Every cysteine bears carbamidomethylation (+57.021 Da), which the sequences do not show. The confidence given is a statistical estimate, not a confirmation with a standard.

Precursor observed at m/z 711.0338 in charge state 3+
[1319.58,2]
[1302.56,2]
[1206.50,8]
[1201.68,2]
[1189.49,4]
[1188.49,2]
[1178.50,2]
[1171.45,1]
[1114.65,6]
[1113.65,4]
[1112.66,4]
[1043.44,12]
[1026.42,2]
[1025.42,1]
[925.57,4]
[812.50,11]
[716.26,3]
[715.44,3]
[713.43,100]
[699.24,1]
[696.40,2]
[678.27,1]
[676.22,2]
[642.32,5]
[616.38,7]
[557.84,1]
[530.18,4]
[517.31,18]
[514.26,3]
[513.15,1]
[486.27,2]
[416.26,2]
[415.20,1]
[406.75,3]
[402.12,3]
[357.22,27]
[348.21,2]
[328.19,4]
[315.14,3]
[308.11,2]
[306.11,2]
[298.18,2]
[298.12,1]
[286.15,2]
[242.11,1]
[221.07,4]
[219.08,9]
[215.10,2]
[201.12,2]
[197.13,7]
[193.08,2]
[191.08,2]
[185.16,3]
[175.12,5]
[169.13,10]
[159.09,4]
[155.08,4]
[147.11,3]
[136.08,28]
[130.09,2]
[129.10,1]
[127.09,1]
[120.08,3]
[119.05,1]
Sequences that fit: {"VDIWQGDNDYLVPVTLQR": "near certain"}
PTMs: none; Formula: C96H147N25O30; Theoretical neutral mass: 2130.0746 Da; Intensity explained: 80%; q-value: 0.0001; Order taken from the database: V1-D2, G6-D9, L16-Q17
Interpreted peaks: imm. Y = 136.08 | imm. W = 159.09 | internal-VP-CO = 169.13 | y(1) = 175.12 | internal-VP = 197.13 | internal-VT = 201.12 | b(2) = 215.10 | y(2)-NH3 = 286.15 | internal-PVT = 298.18 | internal-WQ = 315.14 | b(3) = 328.19 | y(6)-H2O++ = 348.21 | y(6)++ = 357.22 | internal-GDND = 402.12 | y(7)++ = 406.75 | internal-DIW = 415.20 | y(3) = 416.26 | a(4) = 486.27 | b(4) = 514.26 | y(4) = 517.31 | y(5) = 616.38 | b(5) = 642.32 | y(6)-NH3 = 696.40 | y(6) = 713.43 | y(7) = 812.50 | y(8) = 925.57 | b(9)-H2O = 1025.42 | b(9)-NH3 = 1026.42 | b(9) = 1043.44 | b(10)-H2O = 1188.49 | b(10)-NH3 = 1189.49 | b(10) = 1206.50 | b(11)-NH3 = 1302.56 | b(11) = 1319.58

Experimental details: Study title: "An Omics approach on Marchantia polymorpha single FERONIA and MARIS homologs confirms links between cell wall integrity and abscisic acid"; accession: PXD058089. Material from Marchantia polymorpha was analysed. Recorded for this sample: run type: fraction series; material: thallus with rhizoids; pooled conditions: Tak-1, Tak-2, Mpfer-1, Mpmri-1; extract: strong cation exchange fractionation; fraction: SCX fraction 6. Digestion protease: trypsin. MS instrument: Q Exactive Plus | fragmentation: HCD.